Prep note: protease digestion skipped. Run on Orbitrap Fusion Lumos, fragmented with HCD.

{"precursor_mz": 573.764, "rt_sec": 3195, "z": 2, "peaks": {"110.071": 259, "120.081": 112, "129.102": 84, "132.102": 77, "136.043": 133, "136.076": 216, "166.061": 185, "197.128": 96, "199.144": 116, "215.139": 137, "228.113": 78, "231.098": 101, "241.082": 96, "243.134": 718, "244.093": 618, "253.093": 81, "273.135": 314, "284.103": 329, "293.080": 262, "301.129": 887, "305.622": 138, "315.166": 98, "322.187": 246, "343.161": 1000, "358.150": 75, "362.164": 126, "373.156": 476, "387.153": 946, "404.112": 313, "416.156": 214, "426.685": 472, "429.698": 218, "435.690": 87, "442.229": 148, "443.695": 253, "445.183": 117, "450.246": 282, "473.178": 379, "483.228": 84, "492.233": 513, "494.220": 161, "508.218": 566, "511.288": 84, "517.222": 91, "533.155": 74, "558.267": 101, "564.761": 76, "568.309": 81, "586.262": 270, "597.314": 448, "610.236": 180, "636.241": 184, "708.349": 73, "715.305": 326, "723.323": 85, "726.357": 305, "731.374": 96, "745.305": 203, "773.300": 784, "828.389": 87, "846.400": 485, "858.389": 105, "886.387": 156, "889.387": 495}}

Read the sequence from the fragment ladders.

The neutral mass of the precursor (m/z 573.764, 2+) is 1145.513 Da.

y ladder, read from the C-terminal end, beginning with water plus a proton (19.018):
y1 132.102: +113.084 = L/I
y? 511.288: +379.186 = an unassigned stretch
y? 568.309: +57.021 = G
y? 731.374: +163.065 = Y
y? 846.400: +115.026 = D
Taking the last y ion from MH+ leaves 300.12 = possibly H + Y, or N + W (order not shown)

b ions in order from the N-terminus, measured from a proton (1.007):
b2 301.129: +300.122 = possibly H + Y, or N + W (order not shown)
b3 416.156: +115.027 = D
b5 636.241: +220.085 = possibly G + Y (order not shown)
b6 773.300: +137.059 = H
b7 886.387: +113.087 = L/I
From the final b ion to the full peptide (MH+, water subtracted): 242.12 = possibly E + L/I, or K + N (order not shown)

Between the cleavages of b 886.387 and y 132.102, by the precursor mass: 129.04 = E

Result: [300.122 Da]DYGHLEL, incomplete where a mass is shown. L = Leu or Ile.

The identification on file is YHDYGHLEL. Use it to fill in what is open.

- YH: calculated 300.122, observed 300.122
The peptide's calculated mass is 1145.514 Da.

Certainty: 0.99
Annotation: 387.15 (b6++) | 301.13 (b2+) | 773.30 (b6+) | 243.13 (y2-H2O+) | 508.22 (b8++) | 492.23 (y8++) | 846.40 (y7+) | 473.18 (internal HDYG) | 273.14 (a2+) | 110.07 (imm. H) | 443.70 (b7++) | 136.08 (imm. Y) | 416.16 (b3+) | 745.31 (a6+) | 636.24 (b5+) | 886.39 (b7+) | 858.39 (a7+) | 731.37 (y6+) | 828.39 (y7-H2O+) | 483.23 (y8-H2O++) | 511.29 (y4+) | 253.09 (internal HD) | 568.31 (y5+) | 132.10 (y1+) | 564.76 (p-H2O++) | 358.15 (internal YGH)